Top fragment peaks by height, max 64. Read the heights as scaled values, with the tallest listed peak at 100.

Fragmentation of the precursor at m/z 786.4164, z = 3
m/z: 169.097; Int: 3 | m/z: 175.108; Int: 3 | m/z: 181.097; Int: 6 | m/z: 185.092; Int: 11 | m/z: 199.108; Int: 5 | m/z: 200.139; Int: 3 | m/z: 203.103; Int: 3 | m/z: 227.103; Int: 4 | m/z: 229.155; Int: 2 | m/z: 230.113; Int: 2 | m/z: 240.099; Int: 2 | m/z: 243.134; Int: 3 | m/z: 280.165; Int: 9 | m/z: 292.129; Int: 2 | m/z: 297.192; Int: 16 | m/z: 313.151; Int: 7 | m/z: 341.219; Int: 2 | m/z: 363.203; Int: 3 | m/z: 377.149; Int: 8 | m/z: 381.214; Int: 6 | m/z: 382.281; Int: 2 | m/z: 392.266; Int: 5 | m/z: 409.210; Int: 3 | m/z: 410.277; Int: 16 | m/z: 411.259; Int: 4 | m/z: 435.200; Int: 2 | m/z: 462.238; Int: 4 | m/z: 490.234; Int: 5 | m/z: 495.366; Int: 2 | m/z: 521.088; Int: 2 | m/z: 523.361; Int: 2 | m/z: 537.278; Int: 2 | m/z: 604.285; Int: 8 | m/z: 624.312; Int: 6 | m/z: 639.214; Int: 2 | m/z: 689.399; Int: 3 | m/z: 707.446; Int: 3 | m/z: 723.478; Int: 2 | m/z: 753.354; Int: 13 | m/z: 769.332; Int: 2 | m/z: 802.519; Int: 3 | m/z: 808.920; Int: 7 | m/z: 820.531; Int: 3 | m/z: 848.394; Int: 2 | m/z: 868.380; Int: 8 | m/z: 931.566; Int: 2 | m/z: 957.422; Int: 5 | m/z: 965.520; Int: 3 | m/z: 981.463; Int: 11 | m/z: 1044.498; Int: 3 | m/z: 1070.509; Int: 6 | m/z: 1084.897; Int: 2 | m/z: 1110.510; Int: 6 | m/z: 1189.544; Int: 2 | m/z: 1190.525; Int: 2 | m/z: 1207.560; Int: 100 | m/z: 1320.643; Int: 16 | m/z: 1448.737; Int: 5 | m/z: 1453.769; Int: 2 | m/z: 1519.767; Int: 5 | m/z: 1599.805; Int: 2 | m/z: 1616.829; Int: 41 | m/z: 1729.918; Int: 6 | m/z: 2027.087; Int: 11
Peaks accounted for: 537.278 = y4, 624.312 = y5, 753.354 = y6, 868.380 = y7, 981.463 = y8, 1110.510 = y9, 1207.560 = y10, 604.285 = y10²⁺, 1320.643 = y11, 1448.737 = y12, 1519.767 = y13, 1616.829 = y14, 808.920 = y14²⁺, 1729.918 = y15, 965.520 = y17²⁺, 2027.087 = y18, 203.103 = b2, 292.129 = y2-H2O, 1189.544 = y10-H2O, 1190.525 = y10-NH3, 1599.805 = y14-NH3, 185.092 = b2-H2O, 313.151 = b3-H2O, 175.108 = a2, 169.097 = internal PA, 181.097 = internal PT-H2O, 199.108 = internal PT, 200.139 = internal AK, 227.103 = internal PE, 230.113 = internal TQ, 243.134 = internal EI, 297.192 = internal PAK, 410.277 = internal LPAK, 411.259 = internal PTVL
Ranking:
#1 TTQPTVLPAKIPEIDESRAQY [0.99]
Molecular formula: C104H169N27O35; Calculated mass: 2356.2274 Da; Explained intensity: 78%; Backbone bonds with an ion: 15 of 20; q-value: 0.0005; Measured neutral mass: 2356.227 Da; Order not fixed by the main ion series: T5-V6, R18-Y21

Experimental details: Source species: Caenorhabditis elegans. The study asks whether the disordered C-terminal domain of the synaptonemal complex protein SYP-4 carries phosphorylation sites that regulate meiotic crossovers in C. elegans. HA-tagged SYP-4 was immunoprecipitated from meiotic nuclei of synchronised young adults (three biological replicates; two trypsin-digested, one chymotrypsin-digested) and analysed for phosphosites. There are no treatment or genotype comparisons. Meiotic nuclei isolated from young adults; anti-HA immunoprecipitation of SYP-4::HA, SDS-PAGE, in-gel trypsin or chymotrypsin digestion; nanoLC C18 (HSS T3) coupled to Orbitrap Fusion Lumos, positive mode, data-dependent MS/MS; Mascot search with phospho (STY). Sample conditions: strain: syp-4::ha(ie29); gfp::cosa-1(meIs8); genotype: HA-tagged SYP-4, GFP-tagged COSA-1; material: meiotic nuclei from germline; time: young adult (48 hours after L1); medium: peptone-enriched nematode growth medium with E. coli OP50; treatment: bait: anti-HA antibody (SYP-4::HA); extract: anti-HA immunoprecipitation, in-gel digestion. Enzyme: chymotrypsin.